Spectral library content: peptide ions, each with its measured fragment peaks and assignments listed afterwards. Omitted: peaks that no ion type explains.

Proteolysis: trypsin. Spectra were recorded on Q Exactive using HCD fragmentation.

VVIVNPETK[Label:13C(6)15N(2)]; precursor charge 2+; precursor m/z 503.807
102.056=155 "imm(E)"
137.117=465 "y1-H2O"
155.128=268 "y1"
171.149=999 "a2"
199.145=620 "b2"
256.175=223 "y2"
312.230=67 "b3"
327.203=55 "internal IVN"
482.271=450 "y4"
596.315=291 "y5"
695.388=285 "y6"
808.471=482 "y7"
Confidence in the match: 99%